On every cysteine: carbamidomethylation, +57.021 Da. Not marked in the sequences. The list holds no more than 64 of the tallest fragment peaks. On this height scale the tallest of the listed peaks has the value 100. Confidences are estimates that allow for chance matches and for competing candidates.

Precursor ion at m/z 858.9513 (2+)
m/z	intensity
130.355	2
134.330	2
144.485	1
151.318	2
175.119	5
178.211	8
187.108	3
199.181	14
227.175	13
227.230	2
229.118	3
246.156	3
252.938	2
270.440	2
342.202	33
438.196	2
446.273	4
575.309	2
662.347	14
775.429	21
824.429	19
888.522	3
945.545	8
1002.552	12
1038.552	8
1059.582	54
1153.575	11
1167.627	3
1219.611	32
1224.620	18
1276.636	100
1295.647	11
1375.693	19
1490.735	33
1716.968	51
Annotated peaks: 175.119 y1, 246.156 y2, 446.273 y4, 575.309 y5, 662.347 y6, 775.429 y7, 888.522 y8, 945.545 y9, 1002.552 y10, 1059.582 y11, 1219.611 y12, 1276.636 y13, 1375.693 y14, 1490.735 y15, 227.175 b2, 342.202 b3, 199.181 a2, 229.118 int. LD
Top hit: ILDVGCGGGILSESLAR
Match probability: 0.99
Could also be: n/a
Chemical formula: C72H125N21O25S; Protein match: Ubiquinone biosynthesis O-methyltransferase, mitochondrial (LOC113497927, A0A7E5VZ26); Protein positions: 100-116; Protein's organism: Trichoplusia ni; Stretches of unproven order: S14-L15

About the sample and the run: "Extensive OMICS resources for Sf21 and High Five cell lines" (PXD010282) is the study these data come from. Species in the dataset: Spodoptera frugiperda and Trichoplusia ni. Sample details: strain: High Five; material: cells; extract: tryptic peptides, high pH reversed-phase prefractionated; method: MaxQuant Andromeda peak list, HCD FTMS. Proteins were digested with trypsin. The peak lists were processed by MaxQuant, which moves fragments of known charge to their 1+ m/z.